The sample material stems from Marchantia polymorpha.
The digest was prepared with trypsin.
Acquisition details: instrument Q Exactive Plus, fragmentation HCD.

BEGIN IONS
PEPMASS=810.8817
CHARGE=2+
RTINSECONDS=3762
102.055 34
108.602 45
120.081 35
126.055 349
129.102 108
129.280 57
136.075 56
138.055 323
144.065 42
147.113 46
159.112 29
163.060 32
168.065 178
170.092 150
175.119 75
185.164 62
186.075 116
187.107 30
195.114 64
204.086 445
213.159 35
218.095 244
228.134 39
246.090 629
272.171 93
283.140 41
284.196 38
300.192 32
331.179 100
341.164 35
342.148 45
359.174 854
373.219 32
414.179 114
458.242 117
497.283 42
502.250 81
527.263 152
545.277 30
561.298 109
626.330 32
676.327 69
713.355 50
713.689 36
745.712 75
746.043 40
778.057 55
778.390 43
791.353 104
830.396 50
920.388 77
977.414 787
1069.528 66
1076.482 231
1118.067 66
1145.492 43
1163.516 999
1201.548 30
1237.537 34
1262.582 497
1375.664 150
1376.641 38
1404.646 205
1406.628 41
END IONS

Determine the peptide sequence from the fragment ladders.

The 2+ precursor ion, m/z 810.8817, has neutral mass 1619.749 Da.

From a start of water plus a proton (19.018), the y ions read from the C-terminal end:
y1 175.119: +156.101 = R
y2 272.171: +97.052 = P
y3 373.219: +101.048 = T
y5 561.298: +188.079 = possibly G + M, or S + T
y6 676.327: +115.029 = D
y7 791.353: +115.026 = D
y8 920.388: +129.035 = E
y9 977.414: +57.026 = G
y10 1076.482: +99.068 = V
y11 1163.516: +87.034 = S
y12 1262.582: +99.066 = V
y13 1375.664: +113.082 = L/I
Last y -> MH+ (whole peptide): 245.09 = possibly M + N

With a proton (1.007) as the starting point, the b ladder from the N-terminus reads:
b2 246.090: +245.083 = possibly M + N
b3 359.174: +113.084 = L/I
b4 458.242: +99.068 = V
b5 545.277: +87.035 = S

These steps get as far as <gap 245.083>LVSVGEDD<gap 188.079>TPR, leaving the gaps open. Each L may be isoleucine.

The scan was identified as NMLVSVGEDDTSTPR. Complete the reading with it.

245.083 = NM (calculated 245.083)
188.079 = TS (calculated 188.080)
The peptide's calculated mass is 1619.746 Da.

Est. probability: 99%
Annotated peaks: 175.119: y1; 272.171: y2; 373.219: y3; 561.298: y5; 676.327: y6; 791.353: y7; 920.388: y8; 977.414: y9; 1076.482: y10; 1163.516: y11; 1262.582: y12; 1375.664: y13; 246.090: b2; 359.174: b3; 458.242: b4; 545.277: b5; 341.164: b3-H2O; 342.148: b3-NH3; 527.263: b5-H2O; 626.330: b6-H2O; 218.095: a2; 331.179: a3; 159.112: internal-VS-CO; 185.164: internal-LV-CO; 187.107: internal-VS; 213.159: internal-LV; 300.192: internal-LVS; 102.055: immonium E